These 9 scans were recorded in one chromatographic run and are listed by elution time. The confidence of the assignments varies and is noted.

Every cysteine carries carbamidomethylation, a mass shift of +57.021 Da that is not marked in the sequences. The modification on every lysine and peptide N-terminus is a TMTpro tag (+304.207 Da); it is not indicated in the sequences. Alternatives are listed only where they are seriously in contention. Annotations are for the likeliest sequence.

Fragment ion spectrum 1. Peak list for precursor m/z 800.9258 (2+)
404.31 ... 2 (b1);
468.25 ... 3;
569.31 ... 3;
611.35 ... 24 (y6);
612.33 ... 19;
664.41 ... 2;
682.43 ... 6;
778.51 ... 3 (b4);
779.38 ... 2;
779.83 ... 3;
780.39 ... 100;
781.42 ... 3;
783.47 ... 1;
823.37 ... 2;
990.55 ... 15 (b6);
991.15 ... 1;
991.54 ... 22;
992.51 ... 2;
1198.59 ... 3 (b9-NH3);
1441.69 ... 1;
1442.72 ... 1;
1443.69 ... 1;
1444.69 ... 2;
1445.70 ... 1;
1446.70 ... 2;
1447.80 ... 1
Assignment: VCTIPDPAGNPR (prob. 0.60)

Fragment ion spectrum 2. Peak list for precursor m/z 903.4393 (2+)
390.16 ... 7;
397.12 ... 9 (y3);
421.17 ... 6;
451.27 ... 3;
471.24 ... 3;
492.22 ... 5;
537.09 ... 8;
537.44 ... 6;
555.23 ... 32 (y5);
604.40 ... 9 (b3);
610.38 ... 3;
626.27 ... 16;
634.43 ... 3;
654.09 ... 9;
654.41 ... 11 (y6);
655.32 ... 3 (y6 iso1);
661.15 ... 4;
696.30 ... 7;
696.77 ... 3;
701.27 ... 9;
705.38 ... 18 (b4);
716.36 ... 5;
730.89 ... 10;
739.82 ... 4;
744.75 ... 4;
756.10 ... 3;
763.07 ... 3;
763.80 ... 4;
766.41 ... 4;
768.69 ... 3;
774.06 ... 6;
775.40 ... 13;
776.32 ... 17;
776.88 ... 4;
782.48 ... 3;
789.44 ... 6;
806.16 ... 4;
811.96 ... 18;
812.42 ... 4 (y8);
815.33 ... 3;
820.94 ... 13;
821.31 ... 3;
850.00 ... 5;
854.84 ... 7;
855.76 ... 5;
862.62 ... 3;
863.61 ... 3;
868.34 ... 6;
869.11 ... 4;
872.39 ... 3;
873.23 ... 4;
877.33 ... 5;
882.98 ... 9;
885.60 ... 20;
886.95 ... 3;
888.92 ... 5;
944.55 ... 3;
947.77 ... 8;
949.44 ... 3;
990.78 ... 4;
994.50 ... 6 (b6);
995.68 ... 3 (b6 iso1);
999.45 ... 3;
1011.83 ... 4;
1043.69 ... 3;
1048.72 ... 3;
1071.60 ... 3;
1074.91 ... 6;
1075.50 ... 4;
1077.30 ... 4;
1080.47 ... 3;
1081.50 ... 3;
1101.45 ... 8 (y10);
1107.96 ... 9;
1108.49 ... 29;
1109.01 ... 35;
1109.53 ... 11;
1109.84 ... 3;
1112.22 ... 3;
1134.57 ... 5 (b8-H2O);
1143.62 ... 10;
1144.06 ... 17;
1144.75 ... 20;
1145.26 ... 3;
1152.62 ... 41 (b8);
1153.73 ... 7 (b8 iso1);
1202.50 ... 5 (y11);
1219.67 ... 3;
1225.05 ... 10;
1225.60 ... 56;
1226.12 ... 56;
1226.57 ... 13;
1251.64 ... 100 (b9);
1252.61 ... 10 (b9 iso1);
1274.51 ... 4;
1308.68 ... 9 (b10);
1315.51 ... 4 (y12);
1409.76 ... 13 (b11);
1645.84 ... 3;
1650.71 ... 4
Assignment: SVLTCESAVGTCAF (prob. 0.99)
Modifications: only the fixed ones
Elemental formula: C70[13C]7H125N17[15N]2O26S2
Intensity explained: 31%
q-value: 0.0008
Taxon: Streptomyces formicae

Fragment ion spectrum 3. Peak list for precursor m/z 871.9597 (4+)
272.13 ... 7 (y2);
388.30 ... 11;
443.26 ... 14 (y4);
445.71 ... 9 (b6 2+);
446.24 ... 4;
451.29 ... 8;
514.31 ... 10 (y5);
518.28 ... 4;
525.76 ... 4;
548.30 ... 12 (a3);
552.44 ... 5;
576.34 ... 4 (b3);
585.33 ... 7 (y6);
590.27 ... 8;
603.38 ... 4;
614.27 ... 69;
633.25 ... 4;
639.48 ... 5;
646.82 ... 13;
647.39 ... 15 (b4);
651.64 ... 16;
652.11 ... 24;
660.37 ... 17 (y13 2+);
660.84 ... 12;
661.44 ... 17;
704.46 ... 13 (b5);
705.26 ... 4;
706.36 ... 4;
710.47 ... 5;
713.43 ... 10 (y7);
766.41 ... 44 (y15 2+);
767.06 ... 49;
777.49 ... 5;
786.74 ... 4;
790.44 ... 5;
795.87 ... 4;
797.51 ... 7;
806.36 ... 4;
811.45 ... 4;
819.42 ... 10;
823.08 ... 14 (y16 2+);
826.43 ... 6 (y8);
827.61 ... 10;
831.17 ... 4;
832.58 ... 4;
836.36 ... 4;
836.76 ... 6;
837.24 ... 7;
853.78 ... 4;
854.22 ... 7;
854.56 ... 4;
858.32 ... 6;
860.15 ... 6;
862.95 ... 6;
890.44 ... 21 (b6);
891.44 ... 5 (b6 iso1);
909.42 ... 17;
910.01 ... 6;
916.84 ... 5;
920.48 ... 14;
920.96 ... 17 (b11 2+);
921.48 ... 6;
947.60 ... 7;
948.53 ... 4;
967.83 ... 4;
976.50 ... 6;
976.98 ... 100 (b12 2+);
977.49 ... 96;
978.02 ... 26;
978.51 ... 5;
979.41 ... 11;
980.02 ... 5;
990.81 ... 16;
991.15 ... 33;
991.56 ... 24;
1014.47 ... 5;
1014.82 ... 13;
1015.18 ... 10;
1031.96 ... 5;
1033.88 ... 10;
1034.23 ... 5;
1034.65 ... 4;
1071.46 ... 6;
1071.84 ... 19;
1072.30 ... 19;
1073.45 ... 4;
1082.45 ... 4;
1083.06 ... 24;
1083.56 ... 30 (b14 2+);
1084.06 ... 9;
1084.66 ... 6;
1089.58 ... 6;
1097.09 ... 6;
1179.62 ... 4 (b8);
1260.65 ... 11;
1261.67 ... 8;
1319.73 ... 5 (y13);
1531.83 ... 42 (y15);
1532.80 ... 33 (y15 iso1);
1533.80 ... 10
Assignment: AEAAGWCEIDKIPDPPAEVLQAAGNPR at M+1 (prob. 0.99)
Modifications: only the fixed ones
Elemental formula: C141[13C]14H245N37[15N]4O47S
Intensity explained: 34%
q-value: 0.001
Taxon: Streptomyces formicae

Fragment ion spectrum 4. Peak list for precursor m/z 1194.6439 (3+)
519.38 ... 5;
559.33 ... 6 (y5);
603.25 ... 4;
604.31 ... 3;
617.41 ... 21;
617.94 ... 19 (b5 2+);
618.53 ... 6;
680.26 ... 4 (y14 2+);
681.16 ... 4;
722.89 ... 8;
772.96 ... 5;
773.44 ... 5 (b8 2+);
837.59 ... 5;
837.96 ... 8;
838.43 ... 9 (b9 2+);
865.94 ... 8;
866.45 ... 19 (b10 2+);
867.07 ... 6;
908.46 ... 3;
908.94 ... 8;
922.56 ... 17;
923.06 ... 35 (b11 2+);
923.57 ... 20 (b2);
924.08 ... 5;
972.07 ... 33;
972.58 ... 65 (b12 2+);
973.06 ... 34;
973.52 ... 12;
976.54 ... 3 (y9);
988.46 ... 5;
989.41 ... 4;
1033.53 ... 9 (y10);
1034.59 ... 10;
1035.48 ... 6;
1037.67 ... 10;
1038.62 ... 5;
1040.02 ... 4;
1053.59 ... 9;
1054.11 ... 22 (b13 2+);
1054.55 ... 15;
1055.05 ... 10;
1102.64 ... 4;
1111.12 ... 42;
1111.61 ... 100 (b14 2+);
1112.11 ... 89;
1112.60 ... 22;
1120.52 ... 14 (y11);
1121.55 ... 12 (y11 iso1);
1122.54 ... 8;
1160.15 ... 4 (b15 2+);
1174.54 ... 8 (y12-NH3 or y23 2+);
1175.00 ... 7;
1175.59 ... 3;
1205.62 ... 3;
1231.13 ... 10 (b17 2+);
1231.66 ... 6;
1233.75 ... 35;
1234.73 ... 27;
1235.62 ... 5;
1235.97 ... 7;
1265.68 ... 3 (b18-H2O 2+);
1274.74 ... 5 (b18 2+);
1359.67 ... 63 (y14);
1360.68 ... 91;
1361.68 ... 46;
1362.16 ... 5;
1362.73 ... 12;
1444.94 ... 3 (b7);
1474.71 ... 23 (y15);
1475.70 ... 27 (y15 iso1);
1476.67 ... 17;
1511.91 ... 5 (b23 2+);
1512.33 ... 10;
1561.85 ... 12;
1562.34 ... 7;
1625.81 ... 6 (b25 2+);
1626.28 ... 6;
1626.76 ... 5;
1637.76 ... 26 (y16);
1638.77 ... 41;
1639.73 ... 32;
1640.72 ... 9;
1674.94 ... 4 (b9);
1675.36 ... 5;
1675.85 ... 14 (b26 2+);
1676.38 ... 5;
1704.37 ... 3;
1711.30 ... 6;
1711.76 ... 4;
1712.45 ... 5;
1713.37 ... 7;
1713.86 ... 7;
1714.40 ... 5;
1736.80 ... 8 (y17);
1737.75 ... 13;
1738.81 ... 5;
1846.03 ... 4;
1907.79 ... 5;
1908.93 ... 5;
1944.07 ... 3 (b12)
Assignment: WKN[Deamidated]PVPLTEGLVYDPAASGGCTVVEVGR at M+1 (prob. 0.90)
Modifications: deamidation on N3
Elemental formula: C148[13C]14H256N36[15N]4O48S
Intensity explained: 38%
Taxon: Streptomyces formicae

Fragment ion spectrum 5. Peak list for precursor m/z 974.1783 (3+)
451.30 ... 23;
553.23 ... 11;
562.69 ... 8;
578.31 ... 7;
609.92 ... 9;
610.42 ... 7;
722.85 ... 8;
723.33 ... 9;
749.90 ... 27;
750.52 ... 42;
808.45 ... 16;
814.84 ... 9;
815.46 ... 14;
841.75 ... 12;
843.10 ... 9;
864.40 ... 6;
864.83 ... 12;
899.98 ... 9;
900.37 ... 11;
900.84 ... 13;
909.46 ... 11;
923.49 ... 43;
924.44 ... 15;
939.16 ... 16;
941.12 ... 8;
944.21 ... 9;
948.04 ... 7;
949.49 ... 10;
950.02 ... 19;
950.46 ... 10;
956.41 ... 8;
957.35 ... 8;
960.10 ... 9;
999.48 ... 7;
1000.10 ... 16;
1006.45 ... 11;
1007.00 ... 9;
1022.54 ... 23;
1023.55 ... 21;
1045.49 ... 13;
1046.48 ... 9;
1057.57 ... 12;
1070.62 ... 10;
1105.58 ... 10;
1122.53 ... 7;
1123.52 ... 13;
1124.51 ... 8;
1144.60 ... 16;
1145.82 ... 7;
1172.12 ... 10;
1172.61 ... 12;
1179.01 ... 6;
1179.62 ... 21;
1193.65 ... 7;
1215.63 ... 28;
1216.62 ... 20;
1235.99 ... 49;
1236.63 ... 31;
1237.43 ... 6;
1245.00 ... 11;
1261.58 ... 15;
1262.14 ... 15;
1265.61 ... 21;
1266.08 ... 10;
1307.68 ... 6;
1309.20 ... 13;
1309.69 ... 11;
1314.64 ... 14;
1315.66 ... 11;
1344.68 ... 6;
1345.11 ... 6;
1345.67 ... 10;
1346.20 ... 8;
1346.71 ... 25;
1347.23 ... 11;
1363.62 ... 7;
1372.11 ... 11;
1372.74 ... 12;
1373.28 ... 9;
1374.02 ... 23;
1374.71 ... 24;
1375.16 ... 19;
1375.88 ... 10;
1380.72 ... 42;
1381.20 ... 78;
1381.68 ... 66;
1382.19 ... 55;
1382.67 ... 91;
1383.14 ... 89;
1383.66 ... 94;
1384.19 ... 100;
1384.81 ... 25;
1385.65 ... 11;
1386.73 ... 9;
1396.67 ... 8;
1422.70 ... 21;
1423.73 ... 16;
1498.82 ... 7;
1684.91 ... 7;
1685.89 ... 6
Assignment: unassigned

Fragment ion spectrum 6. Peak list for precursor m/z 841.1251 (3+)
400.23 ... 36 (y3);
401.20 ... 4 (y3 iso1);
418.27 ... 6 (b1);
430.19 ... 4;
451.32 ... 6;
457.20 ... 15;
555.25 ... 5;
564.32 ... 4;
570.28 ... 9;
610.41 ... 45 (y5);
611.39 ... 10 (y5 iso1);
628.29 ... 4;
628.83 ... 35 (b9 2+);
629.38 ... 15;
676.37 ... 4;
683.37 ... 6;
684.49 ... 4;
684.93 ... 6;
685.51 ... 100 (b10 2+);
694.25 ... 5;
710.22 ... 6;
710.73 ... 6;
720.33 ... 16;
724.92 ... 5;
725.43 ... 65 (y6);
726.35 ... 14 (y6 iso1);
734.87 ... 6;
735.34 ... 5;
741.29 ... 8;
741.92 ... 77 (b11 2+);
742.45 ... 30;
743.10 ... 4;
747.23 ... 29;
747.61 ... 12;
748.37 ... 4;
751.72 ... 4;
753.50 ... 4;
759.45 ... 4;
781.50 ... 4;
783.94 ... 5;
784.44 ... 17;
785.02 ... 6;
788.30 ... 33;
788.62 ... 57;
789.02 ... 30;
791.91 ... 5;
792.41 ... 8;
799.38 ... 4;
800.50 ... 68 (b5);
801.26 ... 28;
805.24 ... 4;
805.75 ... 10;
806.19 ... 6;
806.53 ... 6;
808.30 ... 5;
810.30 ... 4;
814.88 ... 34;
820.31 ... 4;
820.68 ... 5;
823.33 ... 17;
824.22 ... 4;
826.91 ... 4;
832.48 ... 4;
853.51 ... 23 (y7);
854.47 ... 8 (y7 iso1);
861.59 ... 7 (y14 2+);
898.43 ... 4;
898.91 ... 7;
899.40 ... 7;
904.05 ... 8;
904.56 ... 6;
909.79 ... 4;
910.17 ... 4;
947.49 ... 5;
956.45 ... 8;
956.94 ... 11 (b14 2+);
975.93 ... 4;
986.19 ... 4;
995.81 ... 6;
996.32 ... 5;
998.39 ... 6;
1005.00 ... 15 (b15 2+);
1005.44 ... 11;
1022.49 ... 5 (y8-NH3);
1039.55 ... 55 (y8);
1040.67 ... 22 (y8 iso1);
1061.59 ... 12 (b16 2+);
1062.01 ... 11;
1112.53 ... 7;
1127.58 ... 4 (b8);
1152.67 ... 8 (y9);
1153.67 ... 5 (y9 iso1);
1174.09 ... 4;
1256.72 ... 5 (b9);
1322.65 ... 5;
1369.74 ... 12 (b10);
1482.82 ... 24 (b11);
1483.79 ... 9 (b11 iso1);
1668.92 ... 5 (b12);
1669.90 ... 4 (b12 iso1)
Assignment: LGPEVPTEELLWQDPLPQR (prob. 0.99)
Modifications: only the fixed ones
Elemental formula: C109[13C]7H182N26[15N]2O34
Intensity explained: 52%
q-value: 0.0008
Taxon: Streptomyces formicae

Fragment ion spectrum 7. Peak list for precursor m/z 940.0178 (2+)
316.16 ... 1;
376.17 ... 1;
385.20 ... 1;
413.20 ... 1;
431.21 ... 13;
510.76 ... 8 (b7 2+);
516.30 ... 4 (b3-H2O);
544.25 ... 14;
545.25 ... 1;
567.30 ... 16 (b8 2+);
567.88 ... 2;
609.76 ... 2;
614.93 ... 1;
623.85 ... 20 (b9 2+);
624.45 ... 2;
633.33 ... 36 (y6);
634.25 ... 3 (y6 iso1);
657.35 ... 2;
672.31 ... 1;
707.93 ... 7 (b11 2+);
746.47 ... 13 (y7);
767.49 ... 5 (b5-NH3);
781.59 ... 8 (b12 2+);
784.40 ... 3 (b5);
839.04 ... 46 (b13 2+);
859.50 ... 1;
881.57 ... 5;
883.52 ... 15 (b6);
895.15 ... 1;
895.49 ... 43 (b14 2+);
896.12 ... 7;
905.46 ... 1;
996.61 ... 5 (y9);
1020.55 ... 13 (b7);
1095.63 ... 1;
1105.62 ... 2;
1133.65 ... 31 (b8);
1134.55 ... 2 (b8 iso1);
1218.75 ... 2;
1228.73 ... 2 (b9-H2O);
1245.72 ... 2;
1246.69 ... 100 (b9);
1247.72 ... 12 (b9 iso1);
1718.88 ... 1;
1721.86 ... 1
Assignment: AGTSYVHLLPAFDIA (prob. 0.99)
Modifications: only the fixed ones
Elemental formula: C82[13C]7H136N18[15N]2O24
Intensity explained: 85%
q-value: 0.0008
Taxon: Streptomyces formicae

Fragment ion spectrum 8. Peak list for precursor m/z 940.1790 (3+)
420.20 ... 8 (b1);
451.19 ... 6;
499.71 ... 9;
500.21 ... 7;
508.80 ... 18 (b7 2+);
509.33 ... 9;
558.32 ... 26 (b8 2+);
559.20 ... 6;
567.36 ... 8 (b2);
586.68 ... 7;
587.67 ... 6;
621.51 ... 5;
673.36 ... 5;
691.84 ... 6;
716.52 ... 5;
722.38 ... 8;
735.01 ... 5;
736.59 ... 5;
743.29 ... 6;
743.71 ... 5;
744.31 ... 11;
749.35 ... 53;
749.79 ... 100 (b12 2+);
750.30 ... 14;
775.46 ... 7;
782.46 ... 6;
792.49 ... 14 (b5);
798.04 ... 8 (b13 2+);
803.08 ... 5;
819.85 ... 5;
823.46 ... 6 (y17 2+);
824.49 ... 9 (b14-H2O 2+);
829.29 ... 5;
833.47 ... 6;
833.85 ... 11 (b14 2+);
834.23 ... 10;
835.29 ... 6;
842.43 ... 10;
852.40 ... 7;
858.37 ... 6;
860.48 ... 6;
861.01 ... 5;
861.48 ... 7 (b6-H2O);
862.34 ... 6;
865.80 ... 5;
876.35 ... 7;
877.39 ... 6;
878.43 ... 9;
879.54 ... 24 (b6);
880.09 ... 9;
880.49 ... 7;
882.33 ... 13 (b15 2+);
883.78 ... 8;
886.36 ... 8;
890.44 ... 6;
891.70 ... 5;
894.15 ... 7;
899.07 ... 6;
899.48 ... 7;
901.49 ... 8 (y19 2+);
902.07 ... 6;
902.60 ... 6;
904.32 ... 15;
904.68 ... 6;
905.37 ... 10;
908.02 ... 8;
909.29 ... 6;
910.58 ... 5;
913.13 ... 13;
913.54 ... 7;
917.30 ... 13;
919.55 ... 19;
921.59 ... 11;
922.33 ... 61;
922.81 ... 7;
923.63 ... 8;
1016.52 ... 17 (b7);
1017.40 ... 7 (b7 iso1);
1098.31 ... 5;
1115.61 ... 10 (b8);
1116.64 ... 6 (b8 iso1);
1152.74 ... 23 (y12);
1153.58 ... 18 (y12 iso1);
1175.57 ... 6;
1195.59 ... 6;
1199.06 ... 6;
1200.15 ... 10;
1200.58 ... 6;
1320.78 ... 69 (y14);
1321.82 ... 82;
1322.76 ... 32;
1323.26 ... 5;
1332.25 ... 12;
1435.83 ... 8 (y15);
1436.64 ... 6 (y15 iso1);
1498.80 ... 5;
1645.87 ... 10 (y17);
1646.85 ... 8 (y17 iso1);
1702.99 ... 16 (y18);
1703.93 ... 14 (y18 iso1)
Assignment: DFPGASHVGPLDPAPVAEALAALAAR at M+1 (prob. 0.99)
Modifications: only the fixed ones
Elemental formula: C121[13C]7H202N32[15N]2O37
Intensity explained: 39%
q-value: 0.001
Taxon: Streptomyces formicae

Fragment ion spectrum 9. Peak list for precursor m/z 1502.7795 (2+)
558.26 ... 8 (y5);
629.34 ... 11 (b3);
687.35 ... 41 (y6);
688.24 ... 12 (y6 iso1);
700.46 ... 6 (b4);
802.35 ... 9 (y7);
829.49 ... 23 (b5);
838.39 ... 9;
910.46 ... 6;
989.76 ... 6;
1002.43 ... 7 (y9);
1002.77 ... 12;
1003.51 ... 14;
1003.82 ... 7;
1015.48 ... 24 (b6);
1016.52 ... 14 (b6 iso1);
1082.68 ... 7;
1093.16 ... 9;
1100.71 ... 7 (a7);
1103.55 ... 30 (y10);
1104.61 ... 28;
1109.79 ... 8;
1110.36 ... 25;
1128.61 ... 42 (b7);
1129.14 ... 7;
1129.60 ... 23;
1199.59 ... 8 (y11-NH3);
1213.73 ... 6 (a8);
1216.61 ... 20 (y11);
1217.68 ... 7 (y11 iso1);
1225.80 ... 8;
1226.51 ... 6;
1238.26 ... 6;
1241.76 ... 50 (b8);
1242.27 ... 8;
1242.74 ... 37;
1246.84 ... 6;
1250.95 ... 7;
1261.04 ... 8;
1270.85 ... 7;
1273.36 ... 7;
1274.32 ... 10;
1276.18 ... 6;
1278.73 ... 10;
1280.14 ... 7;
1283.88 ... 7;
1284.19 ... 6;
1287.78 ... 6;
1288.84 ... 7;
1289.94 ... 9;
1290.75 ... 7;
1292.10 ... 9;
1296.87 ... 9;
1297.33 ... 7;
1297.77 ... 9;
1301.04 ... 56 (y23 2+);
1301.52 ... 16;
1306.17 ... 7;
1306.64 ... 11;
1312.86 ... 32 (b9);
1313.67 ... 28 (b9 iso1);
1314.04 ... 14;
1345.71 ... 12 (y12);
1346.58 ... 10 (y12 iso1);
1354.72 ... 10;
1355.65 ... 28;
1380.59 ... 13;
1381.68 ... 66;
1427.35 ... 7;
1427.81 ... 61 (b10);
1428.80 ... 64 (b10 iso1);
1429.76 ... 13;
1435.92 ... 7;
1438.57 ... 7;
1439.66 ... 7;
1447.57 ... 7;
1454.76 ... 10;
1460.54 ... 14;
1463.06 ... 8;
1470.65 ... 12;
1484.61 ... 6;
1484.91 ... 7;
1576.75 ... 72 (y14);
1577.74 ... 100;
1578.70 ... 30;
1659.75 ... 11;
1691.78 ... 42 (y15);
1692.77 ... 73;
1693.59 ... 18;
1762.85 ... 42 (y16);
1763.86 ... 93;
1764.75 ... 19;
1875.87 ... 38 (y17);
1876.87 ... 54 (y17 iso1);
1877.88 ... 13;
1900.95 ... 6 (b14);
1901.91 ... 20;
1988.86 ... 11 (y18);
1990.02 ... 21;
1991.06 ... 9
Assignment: VPQAEWLLADACEITSLDEAALQR at M+1 (prob. 0.99)
Modifications: only the fixed ones
Elemental formula: C125[13C]7H212N32[15N]2O43S
Intensity explained: 45%
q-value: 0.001

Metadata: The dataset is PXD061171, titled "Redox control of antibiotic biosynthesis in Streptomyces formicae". Taxon: Streptomyces formicae. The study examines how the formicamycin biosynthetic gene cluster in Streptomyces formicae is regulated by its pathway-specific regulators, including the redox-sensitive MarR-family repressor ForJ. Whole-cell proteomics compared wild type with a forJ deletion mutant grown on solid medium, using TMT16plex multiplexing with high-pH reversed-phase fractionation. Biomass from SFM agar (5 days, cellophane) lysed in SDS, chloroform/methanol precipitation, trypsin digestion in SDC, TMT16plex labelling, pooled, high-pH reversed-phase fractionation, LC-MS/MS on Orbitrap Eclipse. Peptides were produced with trypsin as the protease. Instrument and fragmentation method: Orbitrap Eclipse, CID. Fragment m/z values are accurate only to about 0.5.